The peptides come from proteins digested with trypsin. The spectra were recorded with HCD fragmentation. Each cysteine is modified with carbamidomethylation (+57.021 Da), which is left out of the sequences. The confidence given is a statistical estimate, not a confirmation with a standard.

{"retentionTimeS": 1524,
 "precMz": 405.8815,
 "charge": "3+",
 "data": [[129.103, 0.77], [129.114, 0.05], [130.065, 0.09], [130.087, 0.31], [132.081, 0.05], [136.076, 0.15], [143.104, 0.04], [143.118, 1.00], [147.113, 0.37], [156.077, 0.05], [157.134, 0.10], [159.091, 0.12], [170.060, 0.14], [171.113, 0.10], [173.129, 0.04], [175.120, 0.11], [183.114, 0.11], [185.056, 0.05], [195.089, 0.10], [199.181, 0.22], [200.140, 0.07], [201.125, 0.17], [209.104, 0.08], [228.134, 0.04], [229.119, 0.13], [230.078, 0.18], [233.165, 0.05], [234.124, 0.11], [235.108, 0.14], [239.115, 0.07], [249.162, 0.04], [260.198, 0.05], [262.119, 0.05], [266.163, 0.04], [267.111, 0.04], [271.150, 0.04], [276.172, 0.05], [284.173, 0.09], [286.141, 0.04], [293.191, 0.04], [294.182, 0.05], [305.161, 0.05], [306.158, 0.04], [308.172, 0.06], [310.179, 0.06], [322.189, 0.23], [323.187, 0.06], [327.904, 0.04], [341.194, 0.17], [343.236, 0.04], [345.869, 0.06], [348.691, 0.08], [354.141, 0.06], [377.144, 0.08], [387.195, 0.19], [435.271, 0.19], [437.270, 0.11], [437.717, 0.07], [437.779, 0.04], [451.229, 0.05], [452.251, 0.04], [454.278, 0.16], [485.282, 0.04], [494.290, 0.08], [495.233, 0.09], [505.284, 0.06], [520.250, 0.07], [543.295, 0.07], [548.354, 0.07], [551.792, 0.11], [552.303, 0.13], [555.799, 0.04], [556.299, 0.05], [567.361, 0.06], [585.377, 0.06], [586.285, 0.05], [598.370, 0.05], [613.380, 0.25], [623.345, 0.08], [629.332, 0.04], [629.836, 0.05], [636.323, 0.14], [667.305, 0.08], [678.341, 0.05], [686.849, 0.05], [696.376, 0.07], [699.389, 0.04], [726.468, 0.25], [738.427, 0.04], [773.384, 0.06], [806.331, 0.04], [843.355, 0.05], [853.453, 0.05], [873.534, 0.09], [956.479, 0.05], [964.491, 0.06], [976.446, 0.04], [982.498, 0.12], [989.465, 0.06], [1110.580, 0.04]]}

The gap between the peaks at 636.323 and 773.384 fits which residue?
They sit 137.061 apart, and that matches histidine (H) (residue mass 137.059).

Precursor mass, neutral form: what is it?
1214.623 Da, where the mass equals 3 times (m/z − 1.00728).

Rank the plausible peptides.
IIDTHMMNLK (99%)

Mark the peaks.
y1+ = 147.113; y2+ = 260.198; y4+ = 505.284; y5+ = 636.323; y6+ = 773.384; y6++ = 387.195; y7++ = 437.717; y8+ = 989.465; y8++ = 495.233; y1-H2O+ = 129.103; y1-NH3+ = 130.087; a2+ = 199.181
Probable co-eluting peptide: LDNFINRPVK/3 at m/z 405.90, with b2+ = 229.119; y3+ = 343.236; y5+ = 613.380; y6+ = 726.468; y7+ = 873.534